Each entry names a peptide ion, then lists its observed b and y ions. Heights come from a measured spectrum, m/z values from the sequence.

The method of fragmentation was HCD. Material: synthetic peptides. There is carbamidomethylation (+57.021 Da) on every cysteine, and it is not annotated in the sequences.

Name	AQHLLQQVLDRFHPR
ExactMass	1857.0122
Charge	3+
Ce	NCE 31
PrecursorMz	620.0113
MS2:
175.119 : 15% "y1"
200.103 : 15% "b2"
272.172 : 4% "y2"
337.162 : 28% "b3"
356.704 : 10% "y5 2+"
450.246 : 12% "b4"
563.330 : 2% "b5"
584.323 : 3% "y9 2+"
648.352 : 24% "y10 2+"
704.894 : 89% "y11 2+"
712.400 : 11% "y5"
761.436 : 96% "y12 2+"
829.966 : 100% "y13 2+"
893.995 : 2% "y14 2+"
1039.580 : 13% "y8"
//

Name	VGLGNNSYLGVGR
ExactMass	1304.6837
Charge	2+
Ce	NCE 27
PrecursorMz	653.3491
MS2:
157.097 : 10% "b2"
175.119 : 8% "y1"
232.140 : 80% "y2"
270.181 : 13% "b3"
327.203 : 9% "b4"
331.209 : 13% "y3"
388.230 : 95% "y4"
433.230 : 1% "y8 2+"
441.246 : 9% "b5"
490.251 : 3% "y9 2+"
501.314 : 58% "y5"
518.762 : 8% "y10 2+"
555.289 : 7% "b6"
575.304 : 40% "y11 2+"
603.815 : 31% "y12 2+"
642.321 : 4% "b7"
664.378 : 52% "y6"
751.410 : 69% "y7"
805.384 : 4% "b8"
865.453 : 49% "y8"
918.468 : 6% "b9"
975.489 : 3% "b10"
979.496 : 41% "y9"
1036.517 : 100% "y10"
1074.558 : 7% "b11"
1149.601 : 7% "y11"
1206.623 : 13% "y12"
//

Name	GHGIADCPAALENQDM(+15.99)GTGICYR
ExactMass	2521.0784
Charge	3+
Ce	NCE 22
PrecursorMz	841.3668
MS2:
175.119 : 16% "y1"
195.088 : 10% "b2"
252.109 : 3% "b3"
338.182 : 32% "y2"
356.148 : 3% "b7 2+"
365.193 : 13% "b4"
404.674 : 10% "b8 2+"
436.230 : 8% "b5"
440.193 : 34% "b9 2+"
475.711 : 59% "b10 2+"
487.215 : 7% "y8 2+"
498.213 : 100% "y3"
532.253 : 41% "b11 2+"
544.729 : 7% "y9 2+"
551.257 : 17% "b6"
596.774 : 29% "b12 2+"
608.758 : 14% "y10 2+"
611.297 : 13% "y4"
653.796 : 13% "b13 2+"
665.779 : 40% "y11 2+"
668.318 : 59% "y5"
711.288 : 35% "b7"
717.825 : 30% "b14 2+"
730.301 : 16% "y12 2+"
769.366 : 21% "y6"
775.339 : 15% "b15 2+"
786.843 : 18% "y13 2+"
822.361 : 15% "y14 2+"
826.388 : 53% "y7"
848.856 : 17% "b16 2+"
877.367 : 8% "b17 2+"
879.378 : 26% "b9"
906.406 : 18% "y16 2+"
927.891 : 13% "b18 2+"
950.415 : 50% "b10"
956.402 : 7% "b19 2+"
973.423 : 23% "y8"
986.422 : 6% "y17 2+"
1012.944 : 15% "b20 2+"
1063.499 : 30% "b11"
1088.450 : 42% "y9"
1192.542 : 25% "b12"
1216.509 : 12% "y10"
1306.584 : 8% "b13"
1330.551 : 26% "y11"
1434.643 : 6% "b14"
1459.594 : 14% "y12"
1572.678 : 5% "y13"
//

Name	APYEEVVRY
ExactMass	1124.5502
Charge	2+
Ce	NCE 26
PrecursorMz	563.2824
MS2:
169.097 : 17% "b2"
182.081 : 7% "y1"
332.160 : 7% "b3"
338.182 : 7% "y2"
397.706 : 1% "y6 2+"
437.251 : 8% "y3"
461.203 : 7% "b4"
472.745 : 14% "b8 2+"
479.237 : 9% "y7 2+"
527.764 : 100% "y8 2+"
536.319 : 10% "y4"
590.246 : 3% "b5"
665.362 : 20% "y5"
689.314 : 2% "b6"
788.383 : 1% "b7"
794.404 : 22% "y6"
944.484 : 5% "b8"
957.468 : 29% "y7"
1054.520 : 2% "y8"
//

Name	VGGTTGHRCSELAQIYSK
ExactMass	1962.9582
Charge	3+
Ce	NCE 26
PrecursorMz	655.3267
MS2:
147.113 : 12% "y1"
157.097 : 11% "b2"
214.119 : 8% "b3"
234.145 : 17% "y2"
315.166 : 7% "b4"
383.701 : 2% "b8 2+"
397.208 : 11% "y3"
463.717 : 4% "b9 2+"
507.233 : 8% "b10 2+"
510.292 : 3% "y4"
571.754 : 16% "b11 2+"
610.294 : 9% "b7"
628.296 : 20% "b12 2+"
638.351 : 9% "y5"
663.815 : 10% "b13 2+"
677.843 : 18% "y11 2+"
709.388 : 13% "y6"
727.844 : 32% "b14 2+"
746.372 : 14% "y12 2+"
774.883 : 39% "y13 2+"
784.386 : 27% "b15 2+"
822.472 : 10% "y7"
825.407 : 43% "y14 2+"
865.918 : 16% "b16 2+"
875.931 : 8% "y15 2+"
904.441 : 42% "y16 2+"
909.434 : 9% "b17 2+"
932.952 : 100% "y17 2+"
1038.547 : 3% "y9"
//

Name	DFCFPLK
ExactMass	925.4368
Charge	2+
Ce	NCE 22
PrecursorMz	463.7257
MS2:
147.113 : 8% "y1"
260.197 : 3% "y2"
263.103 : 23% "b2"
332.678 : 7% "y5 2+"
357.250 : 19% "y3"
406.212 : 10% "y6 2+"
423.133 : 10% "b3"
504.318 : 27% "y4"
570.202 : 2% "b4"
664.349 : 100% "y5"
667.254 : 1% "b5"
780.339 : 1% "b6"
811.417 : 1% "y6"
//